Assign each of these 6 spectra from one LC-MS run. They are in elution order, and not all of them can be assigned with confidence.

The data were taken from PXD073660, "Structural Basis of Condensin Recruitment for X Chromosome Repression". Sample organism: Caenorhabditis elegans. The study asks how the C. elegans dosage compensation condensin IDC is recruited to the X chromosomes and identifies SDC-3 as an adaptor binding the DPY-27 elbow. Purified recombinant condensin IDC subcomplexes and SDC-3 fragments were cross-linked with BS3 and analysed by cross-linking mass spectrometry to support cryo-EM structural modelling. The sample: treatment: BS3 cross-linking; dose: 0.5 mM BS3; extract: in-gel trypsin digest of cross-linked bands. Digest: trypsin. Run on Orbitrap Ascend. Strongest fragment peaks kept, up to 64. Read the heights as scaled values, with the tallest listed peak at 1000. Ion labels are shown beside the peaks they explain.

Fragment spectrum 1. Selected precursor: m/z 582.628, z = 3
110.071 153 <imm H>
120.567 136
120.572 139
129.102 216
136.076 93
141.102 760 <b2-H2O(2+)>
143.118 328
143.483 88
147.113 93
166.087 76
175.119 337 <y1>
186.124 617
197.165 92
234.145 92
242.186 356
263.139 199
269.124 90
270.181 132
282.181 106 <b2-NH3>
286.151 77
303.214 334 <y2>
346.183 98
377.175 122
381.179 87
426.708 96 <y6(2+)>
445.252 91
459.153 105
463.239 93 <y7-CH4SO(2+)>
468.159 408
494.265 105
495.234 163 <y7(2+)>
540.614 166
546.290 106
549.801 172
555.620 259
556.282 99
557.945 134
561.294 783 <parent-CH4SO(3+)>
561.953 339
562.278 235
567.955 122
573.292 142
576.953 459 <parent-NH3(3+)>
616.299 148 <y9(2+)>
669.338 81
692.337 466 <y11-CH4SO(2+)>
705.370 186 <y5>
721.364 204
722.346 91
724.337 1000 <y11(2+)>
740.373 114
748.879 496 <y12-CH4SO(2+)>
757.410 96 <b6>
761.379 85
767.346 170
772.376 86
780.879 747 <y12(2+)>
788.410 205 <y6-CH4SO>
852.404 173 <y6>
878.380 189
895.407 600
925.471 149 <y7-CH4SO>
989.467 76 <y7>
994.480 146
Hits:
1) K(cam)LSELEHM(ox)C(cam)LEKR (0.80)
2) (cam)-KLSELEHM(ox)C(cam)LEKR (0.10)

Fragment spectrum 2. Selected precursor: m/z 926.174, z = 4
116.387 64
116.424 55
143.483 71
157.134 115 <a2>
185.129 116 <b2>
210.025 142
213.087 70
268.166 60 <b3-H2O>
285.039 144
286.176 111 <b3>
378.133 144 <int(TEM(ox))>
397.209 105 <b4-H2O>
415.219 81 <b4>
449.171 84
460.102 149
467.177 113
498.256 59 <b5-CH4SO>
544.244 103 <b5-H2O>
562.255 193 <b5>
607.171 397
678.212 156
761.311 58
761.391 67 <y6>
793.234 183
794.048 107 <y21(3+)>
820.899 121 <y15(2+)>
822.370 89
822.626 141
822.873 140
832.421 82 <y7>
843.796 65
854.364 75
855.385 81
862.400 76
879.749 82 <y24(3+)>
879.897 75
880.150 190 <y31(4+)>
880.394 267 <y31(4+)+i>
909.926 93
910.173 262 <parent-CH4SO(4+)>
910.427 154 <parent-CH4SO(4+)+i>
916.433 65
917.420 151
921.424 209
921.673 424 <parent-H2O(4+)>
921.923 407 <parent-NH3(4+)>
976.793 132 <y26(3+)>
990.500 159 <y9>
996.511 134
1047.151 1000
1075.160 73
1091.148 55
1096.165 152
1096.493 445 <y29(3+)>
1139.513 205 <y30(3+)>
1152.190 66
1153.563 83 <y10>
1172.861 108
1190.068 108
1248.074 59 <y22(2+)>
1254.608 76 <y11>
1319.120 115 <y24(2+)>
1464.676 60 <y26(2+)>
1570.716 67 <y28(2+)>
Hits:
1) ALTEM(ox)PDYQAADERPNN(deam)QPTTSTYGTANTENRK (0.35)
2) ALTEM(ox)PDYQAADERPN(deam)NQPTTSTYGTANTENRK (0.25)
3) ALTEM(ox)PDYQAADERPNNQ(deam)PTTSTYGTANTENRK (0.15)

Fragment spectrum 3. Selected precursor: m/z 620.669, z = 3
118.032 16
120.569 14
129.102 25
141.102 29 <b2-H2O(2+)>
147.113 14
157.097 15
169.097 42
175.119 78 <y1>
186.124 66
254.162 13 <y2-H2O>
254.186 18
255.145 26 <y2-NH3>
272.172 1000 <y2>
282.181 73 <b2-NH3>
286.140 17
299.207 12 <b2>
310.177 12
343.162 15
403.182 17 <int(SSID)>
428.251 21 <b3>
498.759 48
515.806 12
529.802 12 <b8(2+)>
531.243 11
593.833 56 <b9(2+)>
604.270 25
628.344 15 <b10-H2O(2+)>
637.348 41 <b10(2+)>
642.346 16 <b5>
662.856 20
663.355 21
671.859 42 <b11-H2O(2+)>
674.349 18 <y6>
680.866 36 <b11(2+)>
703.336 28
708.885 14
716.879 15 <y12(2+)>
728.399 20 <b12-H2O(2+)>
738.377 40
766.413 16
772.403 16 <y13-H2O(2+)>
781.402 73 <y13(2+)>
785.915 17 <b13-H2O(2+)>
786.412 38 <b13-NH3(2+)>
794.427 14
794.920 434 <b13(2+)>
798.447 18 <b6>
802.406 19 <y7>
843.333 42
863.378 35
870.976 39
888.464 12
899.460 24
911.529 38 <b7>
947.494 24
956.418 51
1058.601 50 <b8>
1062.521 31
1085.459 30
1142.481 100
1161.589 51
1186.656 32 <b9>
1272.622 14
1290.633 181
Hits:
1) LK(cam)EVDRIFQSSIDPR (0.50)
2) (cam)-LKEVDRIFQSSIDPR (0.25)

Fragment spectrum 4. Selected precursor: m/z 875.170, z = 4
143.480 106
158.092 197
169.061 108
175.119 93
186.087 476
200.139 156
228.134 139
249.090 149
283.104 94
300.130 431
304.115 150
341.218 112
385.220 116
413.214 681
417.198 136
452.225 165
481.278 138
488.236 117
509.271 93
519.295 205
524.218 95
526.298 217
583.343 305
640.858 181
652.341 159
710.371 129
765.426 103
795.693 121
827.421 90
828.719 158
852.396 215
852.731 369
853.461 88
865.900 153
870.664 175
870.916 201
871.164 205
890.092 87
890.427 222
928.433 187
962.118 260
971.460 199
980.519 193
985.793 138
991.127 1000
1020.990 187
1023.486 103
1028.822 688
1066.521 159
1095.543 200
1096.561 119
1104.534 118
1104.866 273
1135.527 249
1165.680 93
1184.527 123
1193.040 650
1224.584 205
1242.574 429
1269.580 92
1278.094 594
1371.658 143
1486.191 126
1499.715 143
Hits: not identified

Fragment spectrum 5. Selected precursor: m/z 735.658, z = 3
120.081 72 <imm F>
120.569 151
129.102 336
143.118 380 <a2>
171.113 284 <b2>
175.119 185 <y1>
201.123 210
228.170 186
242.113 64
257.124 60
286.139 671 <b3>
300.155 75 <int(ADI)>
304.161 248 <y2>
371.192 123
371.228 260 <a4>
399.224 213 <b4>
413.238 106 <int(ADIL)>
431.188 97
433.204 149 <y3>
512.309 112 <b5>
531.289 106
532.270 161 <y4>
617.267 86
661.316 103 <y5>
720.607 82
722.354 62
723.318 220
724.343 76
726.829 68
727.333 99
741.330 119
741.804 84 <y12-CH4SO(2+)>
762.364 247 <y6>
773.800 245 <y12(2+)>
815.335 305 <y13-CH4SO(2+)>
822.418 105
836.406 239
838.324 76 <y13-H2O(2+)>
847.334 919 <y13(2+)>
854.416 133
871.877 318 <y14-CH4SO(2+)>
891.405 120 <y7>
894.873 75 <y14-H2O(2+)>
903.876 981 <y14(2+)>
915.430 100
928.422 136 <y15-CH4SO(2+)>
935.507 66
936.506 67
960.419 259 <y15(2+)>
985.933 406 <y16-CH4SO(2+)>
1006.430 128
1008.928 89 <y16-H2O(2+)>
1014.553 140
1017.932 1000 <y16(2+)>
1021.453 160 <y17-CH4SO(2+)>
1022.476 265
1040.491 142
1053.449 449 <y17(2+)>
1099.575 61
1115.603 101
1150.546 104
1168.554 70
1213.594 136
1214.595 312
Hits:
1) VADILFNEQM(ox)DETEVEER, carrying a sodium ion in place of a proton (+21.982 Da) at an undetermined site (0.90)

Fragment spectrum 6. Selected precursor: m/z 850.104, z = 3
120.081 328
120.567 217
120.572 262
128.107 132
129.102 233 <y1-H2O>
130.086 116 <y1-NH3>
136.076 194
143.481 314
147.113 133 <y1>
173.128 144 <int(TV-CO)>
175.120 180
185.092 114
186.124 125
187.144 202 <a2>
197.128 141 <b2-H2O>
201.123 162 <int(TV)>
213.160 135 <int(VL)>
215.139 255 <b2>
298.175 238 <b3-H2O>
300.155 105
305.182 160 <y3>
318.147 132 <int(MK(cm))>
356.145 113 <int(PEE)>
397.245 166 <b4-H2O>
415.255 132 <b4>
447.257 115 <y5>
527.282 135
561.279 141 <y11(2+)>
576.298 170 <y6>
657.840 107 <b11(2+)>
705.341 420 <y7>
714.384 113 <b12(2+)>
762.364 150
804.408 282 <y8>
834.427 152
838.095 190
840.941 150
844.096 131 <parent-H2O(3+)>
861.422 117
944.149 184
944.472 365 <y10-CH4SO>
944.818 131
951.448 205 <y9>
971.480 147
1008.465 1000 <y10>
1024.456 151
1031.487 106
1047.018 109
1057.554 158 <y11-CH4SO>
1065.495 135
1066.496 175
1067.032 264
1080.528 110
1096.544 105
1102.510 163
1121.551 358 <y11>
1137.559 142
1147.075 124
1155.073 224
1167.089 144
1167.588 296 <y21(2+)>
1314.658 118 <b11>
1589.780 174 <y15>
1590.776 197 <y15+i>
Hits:
1) ITTVLNMK(cm)PEEILGM(ox)VEEAAGTK (0.70)